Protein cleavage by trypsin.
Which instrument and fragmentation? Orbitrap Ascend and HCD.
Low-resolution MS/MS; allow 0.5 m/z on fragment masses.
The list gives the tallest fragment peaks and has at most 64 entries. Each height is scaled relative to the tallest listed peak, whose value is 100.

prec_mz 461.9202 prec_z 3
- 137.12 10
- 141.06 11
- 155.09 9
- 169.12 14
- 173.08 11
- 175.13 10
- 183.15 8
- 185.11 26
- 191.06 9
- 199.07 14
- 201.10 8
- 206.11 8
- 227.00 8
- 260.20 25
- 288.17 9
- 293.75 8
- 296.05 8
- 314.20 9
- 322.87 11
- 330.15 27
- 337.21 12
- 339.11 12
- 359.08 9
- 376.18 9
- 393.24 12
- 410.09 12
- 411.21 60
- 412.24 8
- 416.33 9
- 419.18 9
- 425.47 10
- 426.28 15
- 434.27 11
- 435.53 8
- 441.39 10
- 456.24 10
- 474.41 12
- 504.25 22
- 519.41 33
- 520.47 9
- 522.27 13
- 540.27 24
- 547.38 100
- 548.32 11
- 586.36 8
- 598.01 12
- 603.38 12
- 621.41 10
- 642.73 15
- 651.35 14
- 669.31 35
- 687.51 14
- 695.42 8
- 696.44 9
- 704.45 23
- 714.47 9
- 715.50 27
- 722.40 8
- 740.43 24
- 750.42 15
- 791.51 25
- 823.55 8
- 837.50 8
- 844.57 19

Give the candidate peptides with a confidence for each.
VAR(+10.01)PLPAEEPER(+10.01)
Conf.: firm

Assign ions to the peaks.
169.12: b3(2+) | 185.11: y1 | 206.11: y3(2+) | 296.05: y2-18 | 314.20: y2 | 322.87: b6(2+) | 337.21: b3 | 393.24: y3-18 | 411.21: y3 | 412.24: y3+i | 419.18: y7(2+) | 434.27: b4 | 456.24: precursor-18(3+) | 519.41: a5 | 522.27: y4-18 | 540.27: y4 | 547.38: b5 | 548.32: b5+i | 651.35: y5-18 | 669.31: y5 | 715.50: b7 | 740.43: y6 | 837.50: y7 | 844.57: b8

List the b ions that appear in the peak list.
b3, b4, b5, b6, b7 and b8.

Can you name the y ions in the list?
y1, y2, y3, y4, y5, y6 and y7.

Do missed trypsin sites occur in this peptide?
It has none.